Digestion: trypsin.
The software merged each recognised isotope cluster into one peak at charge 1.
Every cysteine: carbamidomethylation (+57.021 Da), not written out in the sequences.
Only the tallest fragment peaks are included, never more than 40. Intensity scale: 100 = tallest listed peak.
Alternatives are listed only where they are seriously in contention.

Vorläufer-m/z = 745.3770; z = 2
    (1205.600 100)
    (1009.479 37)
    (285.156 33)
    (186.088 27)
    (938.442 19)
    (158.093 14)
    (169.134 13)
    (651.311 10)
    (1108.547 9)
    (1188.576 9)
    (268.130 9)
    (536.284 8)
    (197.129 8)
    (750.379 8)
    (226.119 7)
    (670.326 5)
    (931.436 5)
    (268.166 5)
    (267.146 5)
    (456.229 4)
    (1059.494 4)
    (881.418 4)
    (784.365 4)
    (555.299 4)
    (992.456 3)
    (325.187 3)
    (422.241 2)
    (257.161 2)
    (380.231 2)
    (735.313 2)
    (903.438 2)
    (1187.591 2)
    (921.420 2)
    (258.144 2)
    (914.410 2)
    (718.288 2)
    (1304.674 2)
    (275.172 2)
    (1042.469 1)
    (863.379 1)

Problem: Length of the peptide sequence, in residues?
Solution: The peptide is 14 residues long.

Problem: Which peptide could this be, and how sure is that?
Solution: NAVPVAGMVDNFQK
Reliability: very high

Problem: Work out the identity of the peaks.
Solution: 158.093: a2 | 169.134: int VP-CO | 186.088: b2 | 197.129: int VP | 257.161: a3 | 258.144: y2-NH3 | 267.146: b3-H2O | 268.130: b3-NH3 | 268.166: int AVP | 275.172: y2 | 285.156: b3 | 325.187: int PVAG | 422.241: y3 | 456.229: int PVAGM | 536.284: y4 | 555.299: int PVAGMV | 651.311: y5 | 750.379: y6 | 881.418: y7 | 921.420: y8-NH3 | 938.442: y8 | 992.456: y9-NH3 | 1009.479: y9 | 1108.547: y10 | 1187.591: y11-H2O | 1188.576: y11-NH3 | 1205.600: y11 | 1304.674: y12